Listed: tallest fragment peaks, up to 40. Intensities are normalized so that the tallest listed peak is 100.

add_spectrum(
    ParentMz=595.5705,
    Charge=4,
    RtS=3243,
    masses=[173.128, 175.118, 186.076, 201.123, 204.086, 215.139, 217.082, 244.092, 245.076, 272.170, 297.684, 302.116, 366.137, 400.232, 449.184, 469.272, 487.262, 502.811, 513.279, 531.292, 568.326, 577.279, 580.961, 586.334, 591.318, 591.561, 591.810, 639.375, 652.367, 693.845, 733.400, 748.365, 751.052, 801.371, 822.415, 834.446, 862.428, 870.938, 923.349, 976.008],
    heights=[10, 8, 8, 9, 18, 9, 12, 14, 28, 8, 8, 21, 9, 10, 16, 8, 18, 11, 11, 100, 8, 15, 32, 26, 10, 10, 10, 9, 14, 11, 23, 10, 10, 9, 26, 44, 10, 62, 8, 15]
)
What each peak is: 693.85 y12 2+ | 822.42 y15 2+ +GSL | 870.94 y16 2+ +P | 580.96 y16 3+ | 976.01 y18 2+ +PL | 751.05 y21 3+ +N(deam)GK | 639.38 b6 | 862.43 y16-NH3 2+ | 652.37 b13-H2O 2+ | 591.32 p-NH3 4+
Sequence: KN(deam)GKPLPGSLQSLRPDEEVGEK - toss-up, 50% / something else - toss-up, 50%
Observed mass: 2378.253 Da

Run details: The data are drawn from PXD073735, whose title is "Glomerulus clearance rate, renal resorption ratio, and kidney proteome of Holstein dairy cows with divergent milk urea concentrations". The sample material stems from Bos taurus. The sample: strain: German Holstein; material: kidney cortex and medulla; medium: total mixed ration, 15% crude protein. Digest: trypsin. Data acquired on Q Exactive HF.